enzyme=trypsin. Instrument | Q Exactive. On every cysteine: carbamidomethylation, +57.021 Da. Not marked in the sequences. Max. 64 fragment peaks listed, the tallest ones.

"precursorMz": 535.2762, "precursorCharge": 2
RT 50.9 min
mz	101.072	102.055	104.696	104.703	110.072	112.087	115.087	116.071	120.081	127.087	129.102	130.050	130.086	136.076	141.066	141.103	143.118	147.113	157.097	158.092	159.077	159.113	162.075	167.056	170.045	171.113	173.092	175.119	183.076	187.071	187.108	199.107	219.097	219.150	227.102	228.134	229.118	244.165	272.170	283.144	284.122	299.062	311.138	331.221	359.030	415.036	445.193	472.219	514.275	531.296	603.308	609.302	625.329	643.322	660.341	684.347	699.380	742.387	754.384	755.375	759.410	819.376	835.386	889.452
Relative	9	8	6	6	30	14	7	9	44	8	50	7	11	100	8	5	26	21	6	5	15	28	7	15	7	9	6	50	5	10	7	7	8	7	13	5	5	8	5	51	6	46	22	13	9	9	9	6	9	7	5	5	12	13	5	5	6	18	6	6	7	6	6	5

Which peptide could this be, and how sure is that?
YFVEAERR - 0.99

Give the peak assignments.
175.119: y1
331.221: y2
531.296: y4
660.341: y5
759.410: y6
311.138: b2
158.092: y1-NH3
514.275: y4-NH3
742.387: y6-NH3
889.452: y7-NH3
283.144: a2
102.055: E immonium
112.087: R-NH3 immonium
120.081: F immonium
136.076: Y immonium

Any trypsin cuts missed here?
missed=1; after R7.

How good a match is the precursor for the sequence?
The theoretical value, m/z 535.2749, yields a relative error of +2.4 ppm.

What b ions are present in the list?
b2.

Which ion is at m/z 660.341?
The peak at m/z 660.341 belongs to y5, i.e. the last 5 residues (EAERR), charge 1+.